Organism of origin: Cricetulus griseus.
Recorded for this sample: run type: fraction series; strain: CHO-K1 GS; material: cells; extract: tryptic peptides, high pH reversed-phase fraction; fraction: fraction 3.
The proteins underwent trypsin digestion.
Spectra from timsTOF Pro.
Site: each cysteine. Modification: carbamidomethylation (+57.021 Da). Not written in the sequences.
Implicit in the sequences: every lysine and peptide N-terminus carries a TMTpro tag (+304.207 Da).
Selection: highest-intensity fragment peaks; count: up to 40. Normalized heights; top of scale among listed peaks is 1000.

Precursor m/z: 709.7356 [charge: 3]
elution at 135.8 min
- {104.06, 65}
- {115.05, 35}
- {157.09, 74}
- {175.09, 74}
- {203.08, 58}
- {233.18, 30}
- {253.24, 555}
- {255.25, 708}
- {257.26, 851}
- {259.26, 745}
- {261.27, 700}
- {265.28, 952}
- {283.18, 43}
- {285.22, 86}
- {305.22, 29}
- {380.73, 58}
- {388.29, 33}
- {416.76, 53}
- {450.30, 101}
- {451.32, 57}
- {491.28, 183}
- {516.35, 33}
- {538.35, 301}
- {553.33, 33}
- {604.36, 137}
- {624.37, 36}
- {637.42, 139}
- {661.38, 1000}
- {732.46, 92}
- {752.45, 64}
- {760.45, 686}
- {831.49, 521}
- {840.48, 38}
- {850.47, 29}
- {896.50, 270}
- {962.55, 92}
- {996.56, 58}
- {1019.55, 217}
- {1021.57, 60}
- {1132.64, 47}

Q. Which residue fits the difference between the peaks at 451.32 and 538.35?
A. The match is serine (S): gap 87.03, residue mass 87.03.

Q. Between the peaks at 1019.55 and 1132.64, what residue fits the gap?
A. Difference 113.09, in line with leucine or isoleucine (L/I) (residue mass 113.08).

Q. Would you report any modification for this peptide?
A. No reportable modification.

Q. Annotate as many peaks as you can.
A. [(451.32, "y1 +K"), (538.35, "y2 +S"), (637.42, "y3 +V"), (752.45, "y4 +D"), (896.50, "y6 +GS"), (491.28, "b2 +AD"), (604.36, "b3 +I"), (661.38, "b4 +G"), (760.45, "b5 +V"), (831.49, "b6 +A"), (1019.55, "b8 +MG"), (1132.64, "b9 +I"), (732.46, "a5")]

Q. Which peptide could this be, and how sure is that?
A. ADIGVAMGIVGSDVSK (very high)